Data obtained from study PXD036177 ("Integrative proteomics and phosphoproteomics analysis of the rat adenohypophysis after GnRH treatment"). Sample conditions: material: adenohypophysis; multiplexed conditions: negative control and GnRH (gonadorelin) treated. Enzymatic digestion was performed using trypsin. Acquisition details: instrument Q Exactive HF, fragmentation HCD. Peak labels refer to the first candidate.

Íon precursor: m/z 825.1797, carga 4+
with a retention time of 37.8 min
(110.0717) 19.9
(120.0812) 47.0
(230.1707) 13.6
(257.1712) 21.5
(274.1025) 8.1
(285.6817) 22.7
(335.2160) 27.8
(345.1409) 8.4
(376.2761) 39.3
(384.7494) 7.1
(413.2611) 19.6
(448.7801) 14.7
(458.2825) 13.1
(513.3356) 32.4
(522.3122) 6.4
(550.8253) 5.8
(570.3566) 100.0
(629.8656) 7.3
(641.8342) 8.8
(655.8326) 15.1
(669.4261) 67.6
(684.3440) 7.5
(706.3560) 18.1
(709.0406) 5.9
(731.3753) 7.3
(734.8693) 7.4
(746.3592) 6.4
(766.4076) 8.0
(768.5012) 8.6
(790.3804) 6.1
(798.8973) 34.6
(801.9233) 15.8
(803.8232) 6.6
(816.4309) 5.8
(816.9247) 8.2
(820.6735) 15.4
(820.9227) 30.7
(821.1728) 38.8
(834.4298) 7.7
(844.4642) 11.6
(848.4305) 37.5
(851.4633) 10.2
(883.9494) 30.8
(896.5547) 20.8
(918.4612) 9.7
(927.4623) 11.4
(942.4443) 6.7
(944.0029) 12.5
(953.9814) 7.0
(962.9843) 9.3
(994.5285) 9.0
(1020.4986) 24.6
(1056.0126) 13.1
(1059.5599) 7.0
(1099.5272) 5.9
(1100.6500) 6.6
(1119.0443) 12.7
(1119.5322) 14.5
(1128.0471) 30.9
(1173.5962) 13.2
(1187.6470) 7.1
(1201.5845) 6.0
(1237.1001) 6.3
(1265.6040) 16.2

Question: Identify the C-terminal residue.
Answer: Residue: lysine (K).

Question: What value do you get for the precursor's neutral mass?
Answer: Neutral mass: 3296.690 Da; formula: (m/z − 1.00728) × 4.

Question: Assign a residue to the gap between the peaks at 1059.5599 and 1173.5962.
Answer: A difference of 114.0363 is observed; it matches asparagine (N), residue mass 114.0429.

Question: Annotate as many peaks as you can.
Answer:
- y1+ +K(+229.16), 376.28
- y2+ +H, 513.34
- y2++, 257.17
- y3+ +G, 570.36
- y3++, 285.68
- y4+ +V, 669.43
- y4++, 335.22
- y5+ +V, 768.50
- y5++, 384.75
- y6++ +G, 413.26
- y7+ +A, 896.55
- y7++, 448.78
- y8++ +F, 522.31
- y9+ +G, 1100.65
- y9++, 550.83
- y11++ +AS, 629.87
- y14++ +SAD, 766.41
- y15++ +A, 801.92
- y16++ +V, 851.46
- y18++ +GQ, 944.00
- y19++ +T, 994.53
- y20+++ +H, 709.04
- y26+++, 918.46
- b2+ +(+229.16)-ID, 458.28
- b5+ +SEG, 731.38
- b6+ +I, 844.46
- b8+ +SQ, 1059.56
- b9+ +N, 1173.60
- b10++ +H, 655.83
- b11++ +T, 706.36
- b12++ +G, 734.87
- b13++ +Q, 798.90
- b14++ +V, 848.43
- b15++ +A, 883.95
- b16++ +S, 927.46
- b17++ +A, 962.98
- b18++ +D, 1020.50
- b19++ +A, 1056.01
- b20++ +S, 1099.53
- b21++ +G, 1128.05
- b22++ +F, 1201.58
- b23++ +A, 1237.10
- b24++ +G, 1265.60
- b13-NH3++, 790.38
- b17-H2O++, 953.98
- b21-H2O++, 1119.04
- b21-NH3++, 1119.53
- precursor-H2O++++, 820.67
- precursor-NH3++++, 820.92
- int SEG, 274.10
- int ASAD, 345.14
- immonium H, 110.07
- immonium F, 120.08
- intact tag, 230.17
- precursor-NH3++++ iso1, 821.17

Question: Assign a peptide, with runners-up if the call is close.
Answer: {"(+229.16)-IDSEGISQNHTGQVASADASGFAGVVGHK(+229.16)": "99%"}

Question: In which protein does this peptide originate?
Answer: Peroxisomal multifunctional enzyme type 2 (Hsd17b4, P97852), residues 302 to 330.

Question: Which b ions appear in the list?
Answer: b2, b5, b6, b8, b9, b10, b11, b12, b13, b14, b15, b16, b17, b18, b19, b20, b21, b22, b23 and b24.

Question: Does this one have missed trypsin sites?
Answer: None were missed.

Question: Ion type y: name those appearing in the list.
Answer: y1, y2, y3, y4, y5, y6, y7, y8, y9, y11, y14, y15, y16, y18, y19, y20 and y26.